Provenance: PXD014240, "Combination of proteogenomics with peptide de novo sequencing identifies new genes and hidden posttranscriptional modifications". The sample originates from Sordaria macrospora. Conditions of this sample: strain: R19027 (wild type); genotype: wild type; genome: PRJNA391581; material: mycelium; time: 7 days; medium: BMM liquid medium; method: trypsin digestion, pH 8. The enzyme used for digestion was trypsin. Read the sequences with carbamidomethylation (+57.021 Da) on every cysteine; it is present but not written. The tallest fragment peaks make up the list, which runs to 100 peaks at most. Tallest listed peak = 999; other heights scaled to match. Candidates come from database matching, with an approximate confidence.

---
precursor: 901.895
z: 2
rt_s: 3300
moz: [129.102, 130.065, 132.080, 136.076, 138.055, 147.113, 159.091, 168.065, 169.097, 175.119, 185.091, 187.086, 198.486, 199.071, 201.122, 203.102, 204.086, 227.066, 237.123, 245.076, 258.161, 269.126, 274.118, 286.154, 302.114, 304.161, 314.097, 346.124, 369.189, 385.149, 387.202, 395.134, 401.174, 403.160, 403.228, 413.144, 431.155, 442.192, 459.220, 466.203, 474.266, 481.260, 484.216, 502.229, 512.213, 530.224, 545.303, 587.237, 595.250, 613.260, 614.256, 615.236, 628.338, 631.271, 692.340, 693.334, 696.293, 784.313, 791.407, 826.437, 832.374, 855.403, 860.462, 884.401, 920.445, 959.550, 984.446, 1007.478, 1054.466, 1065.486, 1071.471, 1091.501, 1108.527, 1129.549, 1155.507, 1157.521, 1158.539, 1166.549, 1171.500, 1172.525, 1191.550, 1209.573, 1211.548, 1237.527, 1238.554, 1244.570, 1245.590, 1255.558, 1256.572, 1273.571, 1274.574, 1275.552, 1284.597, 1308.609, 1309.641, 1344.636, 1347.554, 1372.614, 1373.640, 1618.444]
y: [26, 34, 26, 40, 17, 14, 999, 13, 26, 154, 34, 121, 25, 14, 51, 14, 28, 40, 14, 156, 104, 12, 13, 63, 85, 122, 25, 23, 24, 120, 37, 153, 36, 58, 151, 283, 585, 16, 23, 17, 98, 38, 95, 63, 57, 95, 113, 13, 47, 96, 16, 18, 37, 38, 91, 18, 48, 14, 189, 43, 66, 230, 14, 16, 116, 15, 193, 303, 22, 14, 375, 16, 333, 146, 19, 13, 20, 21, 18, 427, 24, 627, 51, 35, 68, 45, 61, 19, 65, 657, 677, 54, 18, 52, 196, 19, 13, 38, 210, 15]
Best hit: EDWVTTSEYM(+15.99)AAVER (0.99)
Formula: C77H115N19O29S
Calculated monoisotopic mass: 1801.7829 Da
Intensity explained: 76%
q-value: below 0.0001
Protein: Isocitrate dehydrogenase [NADP] (SMACR_06282, A0A8S8ZWI8)
Taxon: Sordaria macrospora
Order taken from the database: E1-D2
Peak identities:
m/z 159.091: immonium W
m/z 1274.574: y11 iso1
m/z 1273.571: y11
m/z 1209.573: y11-CH4SO
m/z 431.155: b3
m/z 1172.525: y10
m/z 1071.471: y9
m/z 1108.527: y10-CH4SO
m/z 1007.478: y9-CH4SO
m/z 413.144: b3-H2O
m/z 855.403: y7
m/z 984.446: y8
m/z 791.407: y7-CH4SO
m/z 245.076: b2
m/z 175.119: y1
m/z 403.228: y3
m/z 304.161: y2
m/z 920.445: y8-CH4SO
m/z 545.303: y5
m/z 474.266: y4
m/z 613.260: b5-H2O
m/z 530.224: b4
m/z 484.216: y8-NH3++
m/z 692.340: y6
m/z 302.114: int(DW)
m/z 502.229: a4
m/z 286.154: y2-H2O
m/z 403.160: a3
m/z 512.213: b4-H2O
m/z 201.122: int(VT)
m/z 136.076: immonium Y
m/z 227.066: b2-H2O
m/z 631.271: b5
m/z 628.338: y6-CH4SO
m/z 387.202: int(WVT)
m/z 185.091: int(TT-H2O)
m/z 369.189: int(WVT-H2O)
m/z 1155.507: y10-NH3
m/z 1255.558: y11-H2O
m/z 203.102: int(TT)
m/z 274.118: int(DW-CO)